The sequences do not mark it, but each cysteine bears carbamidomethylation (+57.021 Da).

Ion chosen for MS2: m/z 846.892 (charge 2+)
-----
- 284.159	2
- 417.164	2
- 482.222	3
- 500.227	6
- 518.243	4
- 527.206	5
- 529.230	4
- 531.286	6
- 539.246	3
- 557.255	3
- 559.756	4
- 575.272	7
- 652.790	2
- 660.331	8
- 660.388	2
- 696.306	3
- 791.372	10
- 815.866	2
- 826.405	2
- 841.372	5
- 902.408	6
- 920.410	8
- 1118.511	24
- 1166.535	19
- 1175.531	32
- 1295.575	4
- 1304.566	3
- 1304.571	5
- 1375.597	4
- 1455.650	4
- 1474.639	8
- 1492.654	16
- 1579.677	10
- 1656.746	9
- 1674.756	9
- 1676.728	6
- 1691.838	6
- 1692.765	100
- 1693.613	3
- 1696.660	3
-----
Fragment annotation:
ion	m/z
y4	531.286
y5	660.331
y6	791.372
y7	920.410
y9	1118.511
y9(2+)	559.756
y10	1175.531
y11	1304.571
y11(2+)	652.790
y12(2+)	696.306
y13	1492.654
y14	1579.677
b5	518.243
b9	902.408
y13-H2O	1474.639
b3-H2O	284.159
b6-H2O	557.255
precursor	1692.765
Best hit: ISTSEGPTEMEENLR
Certainty: 99%
Mods: none; Chemical formula: C68H113N19O29S; Calculated mass: 1691.7672 Da; Cleavages seen: 10 of 14; Residues whose order the peaks leave open: P7-T8, E12-R15

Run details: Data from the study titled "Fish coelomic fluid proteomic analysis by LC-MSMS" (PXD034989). Protein cleavage by trypsin. The peptides were measured on timsTOF Pro.